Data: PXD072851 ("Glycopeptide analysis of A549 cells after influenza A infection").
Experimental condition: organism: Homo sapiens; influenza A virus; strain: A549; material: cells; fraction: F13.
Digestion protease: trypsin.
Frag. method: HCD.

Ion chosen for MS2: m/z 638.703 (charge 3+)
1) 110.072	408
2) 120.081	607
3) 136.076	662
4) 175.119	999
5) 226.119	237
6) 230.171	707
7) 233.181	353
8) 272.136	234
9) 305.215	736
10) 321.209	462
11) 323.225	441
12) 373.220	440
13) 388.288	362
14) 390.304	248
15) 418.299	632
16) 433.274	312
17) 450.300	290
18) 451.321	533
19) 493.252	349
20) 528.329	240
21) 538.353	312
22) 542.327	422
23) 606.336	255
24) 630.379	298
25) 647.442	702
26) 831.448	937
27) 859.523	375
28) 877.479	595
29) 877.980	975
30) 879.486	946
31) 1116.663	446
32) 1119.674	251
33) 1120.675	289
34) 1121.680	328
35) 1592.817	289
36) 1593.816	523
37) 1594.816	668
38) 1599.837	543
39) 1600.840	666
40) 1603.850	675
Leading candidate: (tmtpro)-QW(diox)K(tmtpro)PQLGFNR, probability 90%
Modifications: a TMTpro tag on the N-terminus, dioxidation on W2 and a TMTpro tag on K3 | Theoretical neutral mass: 1913.0769 Da | Backbone bonds with an ion: 5 of 9 | Protein: 5'-3' exoribonuclease 2 (XRN2, Q9H0D6) | Order not fixed by the main ion series: W2-K3, P4-Q5, G7-N9
Matched peaks:
m/z 120.08: Imm-F
m/z 175.12: y1
m/z 272.14: y2-NH3
m/z 305.22: intact tag
m/z 433.27: b1
m/z 493.25: y4
m/z 542.33: b3 2+
m/z 606.34: y5
m/z 831.45: y7